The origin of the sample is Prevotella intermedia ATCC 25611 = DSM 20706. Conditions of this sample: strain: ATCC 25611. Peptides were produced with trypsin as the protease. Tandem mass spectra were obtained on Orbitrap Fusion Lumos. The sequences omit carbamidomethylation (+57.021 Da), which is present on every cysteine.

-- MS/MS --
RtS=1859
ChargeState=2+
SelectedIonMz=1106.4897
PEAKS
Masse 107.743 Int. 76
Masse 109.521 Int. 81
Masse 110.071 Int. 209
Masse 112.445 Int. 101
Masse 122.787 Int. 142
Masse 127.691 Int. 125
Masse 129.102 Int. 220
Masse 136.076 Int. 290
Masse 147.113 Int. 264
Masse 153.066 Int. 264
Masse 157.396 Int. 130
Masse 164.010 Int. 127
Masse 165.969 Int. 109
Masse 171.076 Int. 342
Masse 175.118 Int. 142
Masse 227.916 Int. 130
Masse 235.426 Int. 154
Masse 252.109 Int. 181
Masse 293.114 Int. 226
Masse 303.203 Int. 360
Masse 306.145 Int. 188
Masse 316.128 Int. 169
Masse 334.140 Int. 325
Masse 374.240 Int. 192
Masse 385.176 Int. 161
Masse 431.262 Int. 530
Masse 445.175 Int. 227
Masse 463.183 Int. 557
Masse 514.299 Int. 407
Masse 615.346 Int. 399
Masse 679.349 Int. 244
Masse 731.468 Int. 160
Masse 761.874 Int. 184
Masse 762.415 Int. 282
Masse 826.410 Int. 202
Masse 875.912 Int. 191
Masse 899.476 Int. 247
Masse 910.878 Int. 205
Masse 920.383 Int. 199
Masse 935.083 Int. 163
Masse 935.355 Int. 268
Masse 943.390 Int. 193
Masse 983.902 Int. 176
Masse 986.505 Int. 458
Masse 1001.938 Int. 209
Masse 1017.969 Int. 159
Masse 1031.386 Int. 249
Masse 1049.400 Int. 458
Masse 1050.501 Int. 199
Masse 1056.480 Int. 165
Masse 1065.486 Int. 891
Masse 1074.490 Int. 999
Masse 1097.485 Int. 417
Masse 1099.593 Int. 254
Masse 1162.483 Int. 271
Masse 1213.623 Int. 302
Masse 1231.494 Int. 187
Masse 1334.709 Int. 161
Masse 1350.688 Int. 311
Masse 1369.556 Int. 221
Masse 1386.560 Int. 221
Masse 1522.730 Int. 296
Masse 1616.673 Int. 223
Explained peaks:
  147.11 y1
  303.20 y3
  374.24 y4
  431.26 y5
  679.35 y7
  826.41 y8
  1050.50 y10
  171.08 b2
  334.14 b3
  463.18 b4
  935.36 b8
  1049.40 b9
  1162.48 b10
  1386.56 b12
  983.90 b18^2
  129.10 y1-H2O
  514.30 y6-CH4SO
  615.35 y7-CH4SO
  762.42 y8-CH4SO
  899.48 y9-CH4SO
  986.51 y10-CH4SO
  1099.59 y11-CH4SO
  1350.69 y13-CH4SO
  153.07 b2-H2O
  316.13 b3-H2O
  445.18 b4-H2O
  1031.39 b9-H2O
  1231.49 b11-H2O
  1369.56 b12-NH3
  1616.67 b14-H2O
  910.88 b16-H2O^2
  306.15 a3
  1074.49 precursor-CH4SO^2
  1097.49 precursor-H2O^2
  252.11 int(HN)
  293.11 int(YE)
  110.07 imm H
  136.08 imm Y
Rank 1: [+42.0106]-AGYEYGDHNLSHFTM[+15.9949]GAGVK
Certainty: moderate
Other contenders: -
Observed mass: 2210.965 Da